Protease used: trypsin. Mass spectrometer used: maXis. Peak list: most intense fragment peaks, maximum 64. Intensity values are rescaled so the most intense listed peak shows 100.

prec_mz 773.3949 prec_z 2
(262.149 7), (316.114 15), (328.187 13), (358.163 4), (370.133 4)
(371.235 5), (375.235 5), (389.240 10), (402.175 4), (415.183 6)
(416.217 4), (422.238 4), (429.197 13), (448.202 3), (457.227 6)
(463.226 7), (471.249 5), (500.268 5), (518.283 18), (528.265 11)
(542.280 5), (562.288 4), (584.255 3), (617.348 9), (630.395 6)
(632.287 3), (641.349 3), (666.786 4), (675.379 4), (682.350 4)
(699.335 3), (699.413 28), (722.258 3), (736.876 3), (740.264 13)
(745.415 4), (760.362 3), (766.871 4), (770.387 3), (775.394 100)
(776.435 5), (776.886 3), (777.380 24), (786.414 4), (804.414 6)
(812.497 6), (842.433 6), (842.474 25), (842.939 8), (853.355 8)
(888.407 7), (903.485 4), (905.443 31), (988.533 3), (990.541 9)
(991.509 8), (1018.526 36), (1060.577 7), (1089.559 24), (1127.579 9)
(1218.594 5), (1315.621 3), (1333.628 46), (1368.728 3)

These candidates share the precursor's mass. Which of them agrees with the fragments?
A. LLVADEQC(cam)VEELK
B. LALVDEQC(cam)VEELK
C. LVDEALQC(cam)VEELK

Answer: C, LVDEALQC(cam)VEELK.

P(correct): 99%
Matched peaks:
1333.628 → y11
1018.526 → y8
905.443 → y7
777.380 → y6
1089.559 → y9
518.283 → y4
316.114 → internal DEA
328.187 → b3
429.197 → internal DEAL
528.265 → b5
389.240 → y3
617.348 → y5
888.407 → y7-NH3
415.183 → internal VDEA
457.227 → b4
1218.594 → y10
500.268 → y4-H2O
371.235 → y3-H2O
358.163 → internal VEE
760.362 → y6-NH3
641.349 → b6
1315.621 → y11-H2O
Likely co-fragmented peptide: EVSHMC(cam)PFNSAAFPDSLAIAR (3+, m/z 774.03): y6 630.395, y7 745.415, y8 842.474, y10 1060.577